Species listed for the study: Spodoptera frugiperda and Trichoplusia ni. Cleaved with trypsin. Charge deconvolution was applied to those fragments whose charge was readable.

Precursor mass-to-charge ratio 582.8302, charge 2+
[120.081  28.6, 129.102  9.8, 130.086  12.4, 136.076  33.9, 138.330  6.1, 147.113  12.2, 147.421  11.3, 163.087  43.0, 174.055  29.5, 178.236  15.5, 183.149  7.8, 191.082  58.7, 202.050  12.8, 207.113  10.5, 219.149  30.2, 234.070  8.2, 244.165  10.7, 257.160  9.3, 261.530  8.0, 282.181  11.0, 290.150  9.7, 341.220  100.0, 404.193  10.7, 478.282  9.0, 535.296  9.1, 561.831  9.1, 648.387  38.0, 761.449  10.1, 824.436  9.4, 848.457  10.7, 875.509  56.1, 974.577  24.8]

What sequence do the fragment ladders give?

A neutral mass of 1163.646 Da follows from the precursor at m/z 582.8302 with charge 2+.

y series, C-terminal residue first, counted from water plus a proton (19.018):
y1 147.113: +128.095 = K
y2 244.165: +97.052 = P
y3 341.220: +97.055 = P
y4 478.282: +137.062 = H
y6 648.387: +170.105 = tentatively A + V, or G + L/I, order unknown
y8 875.509: +227.122 = tentatively A + R, or L/I + N, or Q + V, order unknown
y9 974.577: +99.068 = V
Last y -> MH+ (whole peptide): 190.08 = F with the terminal +43.01

The b ions, taken from the N-terminus, build up from a proton (1.007):
b1 191.082: +190.075 = F with the terminal +43.01
b2 290.150: +99.068 = V
b3 404.193: +114.043 = N
b? 824.436: +420.243 = residues not identified by this step
Whole peptide (MH+, less water) minus the last b ion: 322.21 = residues not identified by this step

The complement of y 648.387 lies 113.08 from b 404.193: L/I

Combined: [Carbamyl]-FVNL[gap 170.105]HPPK. These steps give only the mass of each gap. L = Leu or Ile.

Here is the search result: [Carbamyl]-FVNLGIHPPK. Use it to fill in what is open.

- GI: calculated 170.106, observed 170.105
Peptide mass: 1163.645 Da (calculated).

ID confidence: probable
Matched peaks: 120.081 (F immonium), 129.102 (y1-H2O), 130.086 (y1-NH3), 147.113 (y1), 163.087 (a1), 191.082 (b1), 244.165 (y2), 290.150 (b2), 341.220 (y3), 404.193 (b3), 478.282 (y4), 648.387 (y6), 824.436 (b7), 875.509 (y8), 974.577 (y9)